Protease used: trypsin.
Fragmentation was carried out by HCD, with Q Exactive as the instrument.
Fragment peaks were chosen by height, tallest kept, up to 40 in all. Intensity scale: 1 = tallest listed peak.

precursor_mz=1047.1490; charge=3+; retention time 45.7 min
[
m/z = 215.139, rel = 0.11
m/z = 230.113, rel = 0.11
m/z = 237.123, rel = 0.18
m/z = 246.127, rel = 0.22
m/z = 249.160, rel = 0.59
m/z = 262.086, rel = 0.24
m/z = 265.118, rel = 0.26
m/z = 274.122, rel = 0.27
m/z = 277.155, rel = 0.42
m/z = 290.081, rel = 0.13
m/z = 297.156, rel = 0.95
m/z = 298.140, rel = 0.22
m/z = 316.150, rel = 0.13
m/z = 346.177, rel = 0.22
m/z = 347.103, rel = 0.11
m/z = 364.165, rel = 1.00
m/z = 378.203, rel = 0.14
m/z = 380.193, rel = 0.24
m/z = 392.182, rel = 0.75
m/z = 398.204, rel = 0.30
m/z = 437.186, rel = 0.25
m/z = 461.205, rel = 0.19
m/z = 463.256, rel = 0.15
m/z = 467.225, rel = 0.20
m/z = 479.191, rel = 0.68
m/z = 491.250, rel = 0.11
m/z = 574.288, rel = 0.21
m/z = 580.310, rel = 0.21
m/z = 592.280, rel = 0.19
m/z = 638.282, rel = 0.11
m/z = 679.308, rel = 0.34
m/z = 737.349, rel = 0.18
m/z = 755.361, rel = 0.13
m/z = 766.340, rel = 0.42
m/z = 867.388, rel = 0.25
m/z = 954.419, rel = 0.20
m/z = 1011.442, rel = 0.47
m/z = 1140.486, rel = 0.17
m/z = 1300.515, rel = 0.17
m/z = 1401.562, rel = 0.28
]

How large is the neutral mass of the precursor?
3138.425 Da. Working: subtract the proton mass 1.00728 from the m/z, then multiply by 3.

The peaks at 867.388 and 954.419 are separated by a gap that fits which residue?
Difference 87.031, in line with serine (S) (residue mass 87.032).

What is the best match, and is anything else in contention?
YLDVTYIC[Carbamidomethyl]LPAQTSITC[Carbamidomethyl]EGSTSSLDC[Carbamidomethyl]GK (prob. 99%)

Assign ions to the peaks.
215.139 -> internal IT, 230.113 -> internal QT, 237.123 -> internal TY-CO, 246.127 -> internal IC[Carbamidomethyl]-CO, 249.160 -> a2, 262.086 -> internal TC[Carbamidomethyl], 265.118 -> internal TY, 274.122 -> internal IC[Carbamidomethyl], 277.155 -> b2, 290.081 -> internal C[Carbamidomethyl]E, 297.156 -> internal PAQ, 298.140 -> internal DVT-H2O, 316.150 -> internal DVT, 347.103 -> internal C[Carbamidomethyl]EG, 364.165 -> y3, 378.203 -> internal TYI, 392.182 -> b3, 398.204 -> internal PAQT, 437.186 -> internal YIC[Carbamidomethyl], 463.256 -> a4, 479.191 -> y4, 491.250 -> b4, 574.288 -> b5-H2O, 592.280 -> y5, 679.308 -> y6, 737.349 -> b6-H2O, 755.361 -> b6, 766.340 -> y7, 867.388 -> y8, 954.419 -> y9, 1011.442 -> y10, 1140.486 -> y11, 1300.515 -> y12, 1401.562 -> y13

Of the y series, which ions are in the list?
y3, y4, y5, y6, y7, y8, y9, y10, y11, y12 and y13.

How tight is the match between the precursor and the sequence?
Calculation gives m/z 1047.1471, hence an error of +1.8 ppm.